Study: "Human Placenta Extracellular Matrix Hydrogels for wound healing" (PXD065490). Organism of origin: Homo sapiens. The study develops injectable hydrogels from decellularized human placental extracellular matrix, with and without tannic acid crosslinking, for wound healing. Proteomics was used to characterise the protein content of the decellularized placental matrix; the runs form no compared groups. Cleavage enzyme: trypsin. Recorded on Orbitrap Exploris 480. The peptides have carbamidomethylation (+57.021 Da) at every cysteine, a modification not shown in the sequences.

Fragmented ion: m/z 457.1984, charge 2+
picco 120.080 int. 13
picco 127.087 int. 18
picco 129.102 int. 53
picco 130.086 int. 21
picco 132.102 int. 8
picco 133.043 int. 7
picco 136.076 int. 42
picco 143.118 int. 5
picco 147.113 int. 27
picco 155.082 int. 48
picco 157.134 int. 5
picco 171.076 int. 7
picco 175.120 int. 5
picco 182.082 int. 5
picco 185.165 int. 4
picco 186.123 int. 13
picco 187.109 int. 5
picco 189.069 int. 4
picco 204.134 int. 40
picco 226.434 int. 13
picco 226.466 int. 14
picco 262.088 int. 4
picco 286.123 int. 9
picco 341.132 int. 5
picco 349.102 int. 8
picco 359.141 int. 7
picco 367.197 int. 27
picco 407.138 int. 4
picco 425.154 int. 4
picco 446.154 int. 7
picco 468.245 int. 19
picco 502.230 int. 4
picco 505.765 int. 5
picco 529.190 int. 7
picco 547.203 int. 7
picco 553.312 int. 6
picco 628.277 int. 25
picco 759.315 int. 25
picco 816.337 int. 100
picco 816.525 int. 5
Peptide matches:
1) PGMCTYGK (0.99)
PTMs: only the fixed ones
Elemental formula: C38H60N10O12S2
Intensity explained: 81%
Bonds covered: 7 of 7
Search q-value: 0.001
Protein: Fibrillin-2 (FBN2, P35556)
Residues: 1081-1088
Precursor neutral mass: 912.382 Da
Termini: one end was not made by the enzyme
Order not fixed by the main ion series: none
Assignments:
| m/z | ion |
|---|---|
| 147.113 | y1 |
| 204.134 | y2 |
| 367.197 | y3 |
| 468.245 | y4 |
| 628.277 | y5 |
| 759.315 | y6 |
| 816.337 | y7 |
| 155.082 | b2 |
| 286.123 | b3 |
| 446.154 | b4 |
| 547.203 | b5 |
| 129.102 | y1-H2O |
| 130.086 | y1-NH3 |
| 186.123 | y2-H2O |
| 187.109 | y2-NH3 |
| 529.190 | b5-H2O |
| 127.087 | a2 |
| 189.069 | internal-GM |
| 262.088 | internal-CT |
| 349.102 | internal-GMC |
| 133.043 | immonium C(cam) |
| 136.076 | immonium Y |